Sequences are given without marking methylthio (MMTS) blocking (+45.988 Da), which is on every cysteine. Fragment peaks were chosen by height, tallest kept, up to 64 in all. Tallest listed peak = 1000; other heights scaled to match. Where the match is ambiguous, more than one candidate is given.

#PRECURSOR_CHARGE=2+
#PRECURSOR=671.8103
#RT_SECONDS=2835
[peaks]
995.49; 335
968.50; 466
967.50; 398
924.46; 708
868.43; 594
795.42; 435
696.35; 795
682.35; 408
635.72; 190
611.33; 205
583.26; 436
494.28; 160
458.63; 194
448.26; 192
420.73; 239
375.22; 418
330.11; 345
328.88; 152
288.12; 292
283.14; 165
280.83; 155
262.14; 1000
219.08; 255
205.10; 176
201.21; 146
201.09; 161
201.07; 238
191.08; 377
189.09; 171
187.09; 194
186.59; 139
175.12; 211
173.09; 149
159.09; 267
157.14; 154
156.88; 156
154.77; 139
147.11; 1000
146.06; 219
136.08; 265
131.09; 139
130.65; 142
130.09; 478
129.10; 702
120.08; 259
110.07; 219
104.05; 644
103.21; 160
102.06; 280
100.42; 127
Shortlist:
1) MSEAEVINYMR - near certain
Molecular formula: C56H91N15O19S2
Calculated mass: 1341.6057 Da
Mass error: +0.3 ppm
Share of listed intensity explained: 35%
Bond coverage: 7 of 10
Peak annotations: 102.06 (imm. E), 104.05 (imm. M), 136.08 (imm. Y), 175.12 (y1), 191.08 (a2), 201.07 (b2-H2O), 219.08 (b2), 288.12 (internal-SEA), 330.11 (b3-H2O), 583.26 (y4), 696.35 (y5), 795.42 (y6), 924.46 (y7), 995.49 (y8)

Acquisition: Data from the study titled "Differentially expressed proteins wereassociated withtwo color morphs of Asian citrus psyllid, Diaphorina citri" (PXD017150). The sample was obtained from Diaphorina citri. Peptides were produced with trypsin as the protease. Which instrument? Q Exactive.